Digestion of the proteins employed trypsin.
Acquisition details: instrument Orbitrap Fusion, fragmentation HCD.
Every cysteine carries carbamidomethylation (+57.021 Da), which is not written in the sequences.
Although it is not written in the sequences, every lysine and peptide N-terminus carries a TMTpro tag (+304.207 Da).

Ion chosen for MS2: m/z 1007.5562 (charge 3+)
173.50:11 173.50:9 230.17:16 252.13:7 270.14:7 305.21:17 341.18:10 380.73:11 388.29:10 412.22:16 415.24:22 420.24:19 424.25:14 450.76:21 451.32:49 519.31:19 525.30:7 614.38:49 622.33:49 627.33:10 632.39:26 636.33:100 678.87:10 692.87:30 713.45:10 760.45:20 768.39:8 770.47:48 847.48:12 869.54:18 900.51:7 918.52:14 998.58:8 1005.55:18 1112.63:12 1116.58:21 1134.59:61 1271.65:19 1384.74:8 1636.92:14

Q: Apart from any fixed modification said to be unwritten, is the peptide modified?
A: None to report.

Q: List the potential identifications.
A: DVLQSASEHIPATAALNEVGVYK - very high, 99%

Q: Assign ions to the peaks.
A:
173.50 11 n/a
173.50 9 n/a
230.17 16 n/a
252.13 7 internal PAT-18
270.14 7 internal PAT
305.21 17 cleaved tag
341.18 10 internal PATA
380.73 11 n/a
388.29 10 n/a
412.22 16 internal PATAA
415.24 22 n/a
420.24 19 b1
424.25 14 n/a
450.76 21 n/a
451.32 49 y1
519.31 19 b2
525.30 7 internal PATAAL
614.38 49 y2
622.33 49 n/a
627.33 10 b9-18^2+
632.39 26 b3
636.33 100 b9^2+
678.87 10 n/a
692.87 30 b10^2+
713.45 10 y3
760.45 20 b4
768.39 8 n/a
770.47 48 y4
847.48 12 b5
869.54 18 y5
900.51 7 b6-18
918.52 14 b6
998.58 8 y6
1005.55 18 b7
1112.63 12 y7
1116.58 21 b8-18
1134.59 61 b8
1271.65 19 b9
1384.74 8 b10
1636.92 14 y13

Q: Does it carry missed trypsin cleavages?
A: The peptide contains none.

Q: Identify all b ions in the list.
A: b1, b2, b3, b4, b5, b6, b7, b8, b9 and b10.

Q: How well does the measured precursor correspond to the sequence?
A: The m/z should be 1007.5565 in theory, so the error is -0.3 ppm.

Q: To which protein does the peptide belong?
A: RAD50-interacting protein 1 (Rint1, A0A8I5ZVY6), residues 749 to 771.